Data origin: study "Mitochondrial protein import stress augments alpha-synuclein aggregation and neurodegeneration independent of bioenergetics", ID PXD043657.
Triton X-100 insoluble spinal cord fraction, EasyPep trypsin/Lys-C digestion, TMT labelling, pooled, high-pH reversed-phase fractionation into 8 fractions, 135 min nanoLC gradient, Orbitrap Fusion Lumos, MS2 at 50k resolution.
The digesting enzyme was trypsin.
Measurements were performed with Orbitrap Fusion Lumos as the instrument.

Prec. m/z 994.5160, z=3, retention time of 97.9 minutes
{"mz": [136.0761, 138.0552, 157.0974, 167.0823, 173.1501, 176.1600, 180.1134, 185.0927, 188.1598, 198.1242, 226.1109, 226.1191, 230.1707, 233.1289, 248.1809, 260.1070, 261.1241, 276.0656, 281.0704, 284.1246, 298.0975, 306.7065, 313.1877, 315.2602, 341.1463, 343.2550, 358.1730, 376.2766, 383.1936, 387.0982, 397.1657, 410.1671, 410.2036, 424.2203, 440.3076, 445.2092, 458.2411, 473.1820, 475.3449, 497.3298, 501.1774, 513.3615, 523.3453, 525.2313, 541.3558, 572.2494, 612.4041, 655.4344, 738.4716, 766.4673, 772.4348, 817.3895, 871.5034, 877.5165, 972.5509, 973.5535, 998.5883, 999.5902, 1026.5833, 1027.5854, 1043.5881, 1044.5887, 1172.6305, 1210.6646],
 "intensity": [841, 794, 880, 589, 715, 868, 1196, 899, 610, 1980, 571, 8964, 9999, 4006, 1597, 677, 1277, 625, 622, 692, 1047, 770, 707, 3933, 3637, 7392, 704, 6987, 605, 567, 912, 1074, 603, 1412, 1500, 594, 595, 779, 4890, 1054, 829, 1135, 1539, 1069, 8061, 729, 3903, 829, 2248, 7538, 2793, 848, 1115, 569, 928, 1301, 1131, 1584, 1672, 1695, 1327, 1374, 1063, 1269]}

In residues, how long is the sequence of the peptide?
22 residues long.

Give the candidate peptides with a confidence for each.
[TMT6plex]-LPTPQPYPSPQDC[Carbamidomethyl]VEATVC[Carbamidomethyl]HVK[TMT6plex] (confidence 99%)

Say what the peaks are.
y1+ 376.28; y2+ 475.34; y3+ 612.40; y3++ 306.71; y4+ 772.43; y5+ 871.50; y6+ 972.55; y7+ 1043.59; y8+ 1172.63; b1+ 343.26; b2+ 440.31; b3+ 541.36; b5+ 766.47; b7+ 1026.58; b9+ 1210.66; b3-H2O+ 523.35; a1+ 315.26; a3+ 513.36; a5+ 738.47; a7+ 998.59; int. PS-CO 157.10; int. PS-H2O 167.08; int. PS 185.09; int. PQ-CO 198.12; int. PQ 226.12; int. PY-CO 233.13; int. C[Carbamidomethyl]V 260.11; int. PY 261.12; int. DC[Carbamidomethyl] 276.07; int. C[Carbamidomethyl]H 298.10; int. PQD 341.15; int. VC[Carbamidomethyl]H 397.17; int. PSPQ 410.20; int. PTPQ 424.22; int. PYPS 445.21; int. PQDC[Carbamidomethyl] 501.18; int. PSPQD 525.23; immonium Y 136.08; tag ion 230.17; b7+ M+1 1027.59; y7+ M+1 1044.59

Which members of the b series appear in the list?
b1, b2, b3, b5, b7 and b9.

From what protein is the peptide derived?
Apoptosis-inducing factor 3 (Aifm3, Q3TY86), residues 55 to 76.

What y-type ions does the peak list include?
y1, y2, y3, y4, y5, y6, y7 and y8.

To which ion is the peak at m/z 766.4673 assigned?
m/z: 766.4673 | Ion: b5+ | Description: the first 5 residues (LPTPQ), charge 1+